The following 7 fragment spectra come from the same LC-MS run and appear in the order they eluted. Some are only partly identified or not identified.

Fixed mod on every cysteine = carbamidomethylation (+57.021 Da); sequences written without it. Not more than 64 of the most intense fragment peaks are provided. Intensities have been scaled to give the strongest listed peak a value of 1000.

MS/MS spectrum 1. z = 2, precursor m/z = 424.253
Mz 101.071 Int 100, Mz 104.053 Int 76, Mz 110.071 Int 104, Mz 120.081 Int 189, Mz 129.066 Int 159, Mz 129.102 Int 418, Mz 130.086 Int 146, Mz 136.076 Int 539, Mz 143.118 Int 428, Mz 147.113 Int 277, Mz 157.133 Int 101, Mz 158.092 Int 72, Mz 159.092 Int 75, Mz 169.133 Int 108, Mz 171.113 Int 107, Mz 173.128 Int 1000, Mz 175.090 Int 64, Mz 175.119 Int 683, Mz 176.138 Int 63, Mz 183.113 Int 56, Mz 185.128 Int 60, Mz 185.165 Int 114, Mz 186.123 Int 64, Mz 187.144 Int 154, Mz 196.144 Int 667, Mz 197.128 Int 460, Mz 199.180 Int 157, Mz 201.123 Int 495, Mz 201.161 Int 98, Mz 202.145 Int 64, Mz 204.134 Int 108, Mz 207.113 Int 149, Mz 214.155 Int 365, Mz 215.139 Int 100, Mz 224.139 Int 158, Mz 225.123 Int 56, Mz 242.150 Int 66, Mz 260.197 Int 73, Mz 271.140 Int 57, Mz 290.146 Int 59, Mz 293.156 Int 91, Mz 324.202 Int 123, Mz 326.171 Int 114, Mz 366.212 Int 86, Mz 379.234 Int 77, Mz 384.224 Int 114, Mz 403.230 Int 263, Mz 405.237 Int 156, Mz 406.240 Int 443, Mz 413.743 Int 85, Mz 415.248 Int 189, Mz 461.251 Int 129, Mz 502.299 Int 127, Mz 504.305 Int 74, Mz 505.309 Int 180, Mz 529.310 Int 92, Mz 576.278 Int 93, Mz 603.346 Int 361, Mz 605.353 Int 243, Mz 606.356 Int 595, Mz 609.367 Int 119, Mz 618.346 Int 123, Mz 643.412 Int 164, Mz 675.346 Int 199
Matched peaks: 175.12 is y1 +R, 290.15 is y2 +D, 403.23 is y3 +L, 502.30 is y4 +V, 603.35 is y5 +T, 242.15 is b2 +QI, 158.09 is y1-NH3, 224.14 is b2-H2O, 225.12 is b2-NH3, 326.17 is b3-NH3, 101.07 is a1, 214.16 is a2, 413.74 is prec-H2O^2
Peptide: QITVLDR picked at isotope +3
How sure: very strong, 99%
Runners-up: none in contention

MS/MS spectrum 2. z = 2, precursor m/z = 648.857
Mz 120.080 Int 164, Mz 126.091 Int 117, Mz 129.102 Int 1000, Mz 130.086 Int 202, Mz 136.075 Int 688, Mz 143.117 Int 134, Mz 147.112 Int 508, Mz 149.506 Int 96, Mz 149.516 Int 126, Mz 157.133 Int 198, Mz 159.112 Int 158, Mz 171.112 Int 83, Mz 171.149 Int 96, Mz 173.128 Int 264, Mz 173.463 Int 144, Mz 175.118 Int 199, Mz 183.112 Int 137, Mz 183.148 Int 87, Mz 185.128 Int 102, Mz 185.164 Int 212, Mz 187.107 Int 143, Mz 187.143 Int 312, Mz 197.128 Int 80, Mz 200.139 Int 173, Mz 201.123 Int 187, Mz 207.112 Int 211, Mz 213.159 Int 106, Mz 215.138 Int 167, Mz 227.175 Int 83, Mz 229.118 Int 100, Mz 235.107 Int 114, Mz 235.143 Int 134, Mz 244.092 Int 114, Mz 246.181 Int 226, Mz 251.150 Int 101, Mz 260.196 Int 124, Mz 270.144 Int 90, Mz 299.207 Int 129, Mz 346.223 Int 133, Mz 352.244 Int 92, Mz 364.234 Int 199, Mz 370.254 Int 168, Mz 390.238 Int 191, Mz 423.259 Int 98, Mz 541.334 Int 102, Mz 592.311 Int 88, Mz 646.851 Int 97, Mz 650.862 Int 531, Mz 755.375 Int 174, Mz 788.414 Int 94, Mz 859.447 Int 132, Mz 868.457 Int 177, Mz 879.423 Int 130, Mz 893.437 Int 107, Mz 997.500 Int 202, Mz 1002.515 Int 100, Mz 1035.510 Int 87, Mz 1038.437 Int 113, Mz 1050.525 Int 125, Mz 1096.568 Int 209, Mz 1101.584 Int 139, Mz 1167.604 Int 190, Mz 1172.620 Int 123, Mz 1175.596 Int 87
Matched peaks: 147.11 is y1 +K, 246.18 is y2 +V, 868.46 is y7, 997.50 is y8 +E, 1096.57 is y9 +V, 1167.60 is y10 +A, 200.14 is b2 +KA, 299.21 is b3 +V, 1050.53 is b9, 129.10 is y1-H2O, 130.09 is y1-NH3, 541.33 is y5-NH3, 183.11 is b2-NH3, 136.08 is imm(Y)
Peptide: KAVEM[+15.9949]YIQAVK picked at isotope +1
How sure: very strong, 99%
Runners-up: none in contention

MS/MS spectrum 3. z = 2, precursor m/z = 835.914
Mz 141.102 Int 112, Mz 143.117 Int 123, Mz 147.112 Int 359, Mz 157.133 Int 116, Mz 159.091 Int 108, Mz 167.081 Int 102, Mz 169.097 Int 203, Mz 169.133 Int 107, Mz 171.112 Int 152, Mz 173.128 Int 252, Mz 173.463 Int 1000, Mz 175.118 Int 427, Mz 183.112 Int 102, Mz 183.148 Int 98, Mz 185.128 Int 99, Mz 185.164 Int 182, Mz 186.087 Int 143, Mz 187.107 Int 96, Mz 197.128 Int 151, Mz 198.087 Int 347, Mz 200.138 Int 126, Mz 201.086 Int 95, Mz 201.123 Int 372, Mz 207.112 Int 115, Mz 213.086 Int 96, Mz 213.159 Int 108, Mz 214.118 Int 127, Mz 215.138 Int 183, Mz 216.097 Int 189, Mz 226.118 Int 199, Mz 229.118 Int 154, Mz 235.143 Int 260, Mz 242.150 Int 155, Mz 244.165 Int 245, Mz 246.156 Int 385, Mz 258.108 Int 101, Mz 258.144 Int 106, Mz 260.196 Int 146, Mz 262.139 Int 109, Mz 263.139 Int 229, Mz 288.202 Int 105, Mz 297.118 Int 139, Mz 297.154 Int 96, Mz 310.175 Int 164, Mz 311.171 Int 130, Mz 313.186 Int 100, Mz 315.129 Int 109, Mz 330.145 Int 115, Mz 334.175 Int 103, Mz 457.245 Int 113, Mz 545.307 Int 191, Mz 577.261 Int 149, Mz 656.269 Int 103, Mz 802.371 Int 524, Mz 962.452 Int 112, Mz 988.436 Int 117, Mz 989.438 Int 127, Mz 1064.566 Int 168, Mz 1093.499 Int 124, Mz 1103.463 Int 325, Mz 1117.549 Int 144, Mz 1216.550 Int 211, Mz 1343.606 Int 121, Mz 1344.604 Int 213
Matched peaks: 175.12 is y1 +R, 246.16 is y2 +A, 545.31 is y5 +DLA, 1064.57 is y10, 315.13 is b3 +EGQ, 297.12 is b3-H2O
Peptide: EGQYQYVVASDLAAR picked at isotope +1
How sure: weak, 40%
Runners-up: none in contention

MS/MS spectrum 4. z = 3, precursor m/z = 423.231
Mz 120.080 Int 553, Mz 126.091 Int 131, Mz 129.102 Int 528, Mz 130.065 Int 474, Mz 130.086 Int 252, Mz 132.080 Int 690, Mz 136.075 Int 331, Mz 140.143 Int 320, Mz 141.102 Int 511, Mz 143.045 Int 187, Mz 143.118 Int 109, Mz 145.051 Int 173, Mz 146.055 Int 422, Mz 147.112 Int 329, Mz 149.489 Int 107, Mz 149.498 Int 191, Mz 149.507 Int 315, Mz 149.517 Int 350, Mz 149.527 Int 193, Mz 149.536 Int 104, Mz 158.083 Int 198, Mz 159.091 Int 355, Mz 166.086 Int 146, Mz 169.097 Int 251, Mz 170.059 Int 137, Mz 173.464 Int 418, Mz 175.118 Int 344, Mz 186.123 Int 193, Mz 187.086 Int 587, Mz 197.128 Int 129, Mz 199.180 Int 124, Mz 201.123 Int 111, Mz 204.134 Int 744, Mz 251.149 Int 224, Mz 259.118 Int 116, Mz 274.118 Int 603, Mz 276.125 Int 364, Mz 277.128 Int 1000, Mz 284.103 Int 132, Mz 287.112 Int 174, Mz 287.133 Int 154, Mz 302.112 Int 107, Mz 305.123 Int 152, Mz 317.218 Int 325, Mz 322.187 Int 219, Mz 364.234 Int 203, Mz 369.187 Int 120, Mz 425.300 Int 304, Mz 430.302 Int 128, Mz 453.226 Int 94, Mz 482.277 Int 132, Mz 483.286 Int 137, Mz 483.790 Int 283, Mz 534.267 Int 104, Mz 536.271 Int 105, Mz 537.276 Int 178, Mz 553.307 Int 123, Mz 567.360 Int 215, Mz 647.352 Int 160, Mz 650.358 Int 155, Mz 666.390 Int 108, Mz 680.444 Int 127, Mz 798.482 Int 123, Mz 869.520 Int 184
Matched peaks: 147.11 is y1 +K, 204.13 is y2 +G, 317.22 is y3 +I, 430.30 is y4 +L, 567.36 is y5 +H, 680.44 is y6 +L, 302.11 is b2 +DW, 129.10 is y1-H2O, 130.09 is y1-NH3, 186.12 is y2-H2O, 284.10 is b2-H2O, 274.12 is a2, 364.23 is internal-LHL, 534.27 is internal-PADLH, 647.35 is internal-PADLHL, 159.09 is imm(W)
Peptide: DWPADLHLIGK picked at isotope +3
How sure: very strong, 99%
Runners-up: none in contention

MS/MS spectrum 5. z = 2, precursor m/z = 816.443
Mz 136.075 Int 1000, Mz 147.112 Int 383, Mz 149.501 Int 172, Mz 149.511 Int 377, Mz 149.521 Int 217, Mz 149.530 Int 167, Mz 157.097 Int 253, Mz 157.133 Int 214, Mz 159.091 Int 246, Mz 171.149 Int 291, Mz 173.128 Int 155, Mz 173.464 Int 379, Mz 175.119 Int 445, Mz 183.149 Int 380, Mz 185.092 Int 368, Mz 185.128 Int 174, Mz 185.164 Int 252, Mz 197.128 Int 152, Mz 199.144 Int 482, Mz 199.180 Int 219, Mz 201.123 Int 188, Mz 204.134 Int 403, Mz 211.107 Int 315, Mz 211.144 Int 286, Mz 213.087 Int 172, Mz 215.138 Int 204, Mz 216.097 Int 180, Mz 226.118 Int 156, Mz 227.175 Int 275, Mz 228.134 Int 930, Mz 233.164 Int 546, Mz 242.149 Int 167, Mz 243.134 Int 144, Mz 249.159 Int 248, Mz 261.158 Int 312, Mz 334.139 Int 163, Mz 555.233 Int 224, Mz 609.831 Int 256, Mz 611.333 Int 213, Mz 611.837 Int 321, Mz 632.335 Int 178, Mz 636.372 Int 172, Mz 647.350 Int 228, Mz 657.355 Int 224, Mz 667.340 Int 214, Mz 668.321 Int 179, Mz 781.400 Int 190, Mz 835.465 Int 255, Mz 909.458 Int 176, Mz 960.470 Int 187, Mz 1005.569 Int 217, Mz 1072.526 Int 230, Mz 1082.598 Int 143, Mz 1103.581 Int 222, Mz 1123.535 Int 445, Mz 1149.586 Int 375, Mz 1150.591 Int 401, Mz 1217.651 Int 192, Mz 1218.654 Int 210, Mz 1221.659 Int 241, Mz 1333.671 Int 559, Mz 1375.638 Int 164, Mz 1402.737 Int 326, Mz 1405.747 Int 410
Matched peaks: 175.12 is y1 +R, 632.34 is y5, 960.47 is y8 +DNV, 1123.54 is y9 +Y, 1333.67 is y11 +PL, 667.34 is y11^2, 199.14 is b2 +VV, 171.15 is a2, 136.08 is imm(Y)
Peptide: VVVPLYDNVSQELR picked at isotope +1
How sure: strong, 85%
Runners-up: none in contention

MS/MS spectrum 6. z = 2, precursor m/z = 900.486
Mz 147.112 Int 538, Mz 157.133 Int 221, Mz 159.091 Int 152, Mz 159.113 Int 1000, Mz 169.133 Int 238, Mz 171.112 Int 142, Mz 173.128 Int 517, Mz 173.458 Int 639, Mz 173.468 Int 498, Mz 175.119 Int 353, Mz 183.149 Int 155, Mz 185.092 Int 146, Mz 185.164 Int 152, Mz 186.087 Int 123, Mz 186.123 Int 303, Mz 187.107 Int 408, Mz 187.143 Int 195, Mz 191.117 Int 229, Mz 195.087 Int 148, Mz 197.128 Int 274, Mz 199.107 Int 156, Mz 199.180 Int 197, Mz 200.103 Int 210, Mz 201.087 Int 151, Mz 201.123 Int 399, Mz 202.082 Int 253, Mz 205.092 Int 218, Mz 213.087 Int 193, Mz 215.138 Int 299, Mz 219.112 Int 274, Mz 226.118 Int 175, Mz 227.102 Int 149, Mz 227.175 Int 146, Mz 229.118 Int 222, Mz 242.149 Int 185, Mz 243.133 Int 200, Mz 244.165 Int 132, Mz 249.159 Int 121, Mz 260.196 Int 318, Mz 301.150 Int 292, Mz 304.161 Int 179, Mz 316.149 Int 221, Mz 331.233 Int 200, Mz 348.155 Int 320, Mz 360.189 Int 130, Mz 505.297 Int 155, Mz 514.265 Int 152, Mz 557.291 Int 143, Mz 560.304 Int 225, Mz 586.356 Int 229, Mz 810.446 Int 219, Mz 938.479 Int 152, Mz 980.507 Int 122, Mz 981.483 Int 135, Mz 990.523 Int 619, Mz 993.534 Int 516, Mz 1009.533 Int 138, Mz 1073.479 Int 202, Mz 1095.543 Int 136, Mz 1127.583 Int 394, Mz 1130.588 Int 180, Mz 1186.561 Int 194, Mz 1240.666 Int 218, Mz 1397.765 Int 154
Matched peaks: 147.11 is y1 +K, 260.20 is y2 +L, 331.23 is y3 +A, 990.52 is y9, 1127.58 is y10 +H, 1240.67 is y11 +L, 557.29 is b5
Peptide: NLDTLLHPQFDATALK picked at isotope +3
How sure: weak, 60%
Runners-up: none in contention

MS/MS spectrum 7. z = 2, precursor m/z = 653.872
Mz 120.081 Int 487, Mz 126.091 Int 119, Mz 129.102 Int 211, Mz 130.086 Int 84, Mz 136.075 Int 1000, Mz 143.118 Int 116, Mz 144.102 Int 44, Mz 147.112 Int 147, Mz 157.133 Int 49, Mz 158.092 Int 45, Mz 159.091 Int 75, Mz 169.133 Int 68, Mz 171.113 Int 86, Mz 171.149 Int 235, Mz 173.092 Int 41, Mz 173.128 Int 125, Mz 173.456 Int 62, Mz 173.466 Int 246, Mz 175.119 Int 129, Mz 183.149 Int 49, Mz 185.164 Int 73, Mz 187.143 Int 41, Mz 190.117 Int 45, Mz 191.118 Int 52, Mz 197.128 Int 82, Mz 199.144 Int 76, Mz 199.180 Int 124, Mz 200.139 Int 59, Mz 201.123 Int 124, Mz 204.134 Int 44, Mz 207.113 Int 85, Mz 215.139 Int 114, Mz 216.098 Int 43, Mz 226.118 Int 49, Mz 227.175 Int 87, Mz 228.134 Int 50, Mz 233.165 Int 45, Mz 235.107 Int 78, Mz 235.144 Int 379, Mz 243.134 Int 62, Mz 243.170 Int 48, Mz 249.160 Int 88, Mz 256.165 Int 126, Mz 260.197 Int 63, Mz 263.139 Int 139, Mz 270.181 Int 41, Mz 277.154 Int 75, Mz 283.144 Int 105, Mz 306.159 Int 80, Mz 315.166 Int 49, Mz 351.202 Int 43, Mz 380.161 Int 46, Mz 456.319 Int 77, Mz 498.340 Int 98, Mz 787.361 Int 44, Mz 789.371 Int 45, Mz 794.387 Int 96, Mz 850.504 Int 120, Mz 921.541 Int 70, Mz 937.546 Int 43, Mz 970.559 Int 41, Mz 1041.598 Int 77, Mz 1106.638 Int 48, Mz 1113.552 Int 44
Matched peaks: 147.11 is y1 +K, 260.20 is y2 +L, 850.50 is y8, 921.54 is y9 +A, 201.12 is b2 +LS, 315.17 is b3 +N, 129.10 is y1-H2O, 130.09 is y1-NH3, 243.17 is y2-NH3, 173.13 is a2, 120.08 is imm(F)
Peptide: LSNAASFVGSILK
How sure: weak, 50%
Runners-up: LSNASAFVGSILK, very weak, 20%; LSNASAFIGSVLK, very weak, 15%
Another sequence also explains some of the peaks.

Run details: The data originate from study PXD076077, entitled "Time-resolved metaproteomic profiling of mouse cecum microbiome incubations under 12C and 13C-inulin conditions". Proteolysis was carried out with trypsin. Precursors were fragmented using HCD; instrument: Orbitrap Fusion.